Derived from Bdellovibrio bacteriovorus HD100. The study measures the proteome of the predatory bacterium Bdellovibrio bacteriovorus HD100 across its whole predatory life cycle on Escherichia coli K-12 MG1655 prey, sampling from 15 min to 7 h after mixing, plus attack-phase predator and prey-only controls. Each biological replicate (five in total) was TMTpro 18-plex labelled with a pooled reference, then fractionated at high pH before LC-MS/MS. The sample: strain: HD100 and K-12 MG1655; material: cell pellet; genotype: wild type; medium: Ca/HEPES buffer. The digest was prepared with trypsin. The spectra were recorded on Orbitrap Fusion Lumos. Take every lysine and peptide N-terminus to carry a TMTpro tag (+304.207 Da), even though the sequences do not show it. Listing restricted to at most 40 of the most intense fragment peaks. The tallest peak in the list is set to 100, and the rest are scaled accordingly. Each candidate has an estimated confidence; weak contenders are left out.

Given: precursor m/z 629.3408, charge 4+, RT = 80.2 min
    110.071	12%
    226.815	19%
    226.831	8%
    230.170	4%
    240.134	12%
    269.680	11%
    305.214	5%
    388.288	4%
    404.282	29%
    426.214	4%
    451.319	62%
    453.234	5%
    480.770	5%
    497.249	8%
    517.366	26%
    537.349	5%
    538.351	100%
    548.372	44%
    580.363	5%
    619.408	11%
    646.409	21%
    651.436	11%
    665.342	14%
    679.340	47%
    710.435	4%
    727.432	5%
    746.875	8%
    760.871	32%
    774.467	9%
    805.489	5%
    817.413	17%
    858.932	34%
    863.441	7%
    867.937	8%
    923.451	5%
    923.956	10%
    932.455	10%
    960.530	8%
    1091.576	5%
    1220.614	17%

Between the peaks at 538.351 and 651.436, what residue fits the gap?
A difference of 113.085 is observed; it matches leucine or isoleucine (L/I), residue mass 113.084.

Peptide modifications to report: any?
Nope.

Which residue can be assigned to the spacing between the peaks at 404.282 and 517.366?
With a residue mass of 113.084, leucine or isoleucine (L/I) matches the gap of 113.084.

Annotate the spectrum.
mz,ion
451.319,y1
538.351,y2
269.680,y2++
651.436,y3
404.282,b1
517.366,b2
646.409,b3
774.467,b4
960.530,b6
1091.576,b7
1220.614,b8
679.340,b9++
760.871,b10++
817.413,b11++
867.937,b12++
932.455,b13++
858.932,b12-H2O++
923.451,b13-H2O++
110.071,immonium H
305.214,whole tag
923.956,b13-H2O++ M+1

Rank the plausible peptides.
VLEQEGMEHYLTEISK, confident

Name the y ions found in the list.
y1, y2 and y3.